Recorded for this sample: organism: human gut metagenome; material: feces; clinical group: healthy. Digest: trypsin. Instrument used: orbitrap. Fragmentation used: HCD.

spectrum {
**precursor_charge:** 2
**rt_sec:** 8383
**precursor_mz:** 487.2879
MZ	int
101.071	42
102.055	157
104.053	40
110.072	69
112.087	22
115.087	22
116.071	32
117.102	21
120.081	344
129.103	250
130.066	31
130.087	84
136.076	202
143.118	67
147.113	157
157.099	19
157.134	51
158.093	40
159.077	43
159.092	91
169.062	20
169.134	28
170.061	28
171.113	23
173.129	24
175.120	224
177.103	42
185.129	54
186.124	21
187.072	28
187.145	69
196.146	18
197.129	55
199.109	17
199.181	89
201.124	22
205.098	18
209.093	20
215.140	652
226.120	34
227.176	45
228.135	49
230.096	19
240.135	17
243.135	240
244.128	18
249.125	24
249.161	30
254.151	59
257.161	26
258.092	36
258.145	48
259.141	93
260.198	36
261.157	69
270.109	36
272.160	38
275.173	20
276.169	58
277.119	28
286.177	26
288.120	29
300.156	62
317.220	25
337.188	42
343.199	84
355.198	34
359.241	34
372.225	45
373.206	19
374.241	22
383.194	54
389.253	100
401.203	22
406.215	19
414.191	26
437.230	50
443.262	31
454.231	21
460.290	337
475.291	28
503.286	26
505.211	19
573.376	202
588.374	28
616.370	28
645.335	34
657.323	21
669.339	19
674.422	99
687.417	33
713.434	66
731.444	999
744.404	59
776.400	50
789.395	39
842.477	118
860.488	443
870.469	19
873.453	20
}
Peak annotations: 175.120 [y1]; 276.169 [y2]; 389.253 [y3]; 460.290 [y4]; 573.376 [y5]; 674.422 [y6]; 731.444 [y7]; 860.488 [y8]; 243.135 [b2]; 300.156 [b3]; 401.203 [b4]; 158.093 [y1-NH3]; 259.141 [y2-NH3]; 372.225 [y3-NH3]; 443.262 [y4-NH3]; 713.434 [y7-H2O]; 842.477 [y8-H2O]; 383.194 [b4-H2O]; 215.140 [a2]; 272.160 [a3]; 157.134 [int IA-CO]; 159.077 [int GT]; 169.062 [int EG-H2O]; 185.129 [int IA]; 187.072 [int EG]; 270.109 [int EGT-H2O]; 286.177 [int TIA]; 288.120 [int EGT]; 343.199 [int GTIA]; 102.055 [imm E]; 112.087 [imm R-NH3]
Best hit: LEGTIALTR
Assignment confidence: very strong, 99%
Competing matches: -
Neutral mass: 972.561 Da | Order not shown by the fragments: none
Another precursor seems to contribute: VQGKDEVILTLNK, 3+, precursor 486.28. Ions: 147.113 [y1]; 228.135 [b2]; 261.157 [y2]; 374.241 [y3]; 475.291 [y4]; 588.374 [y5]; 657.323 [b6]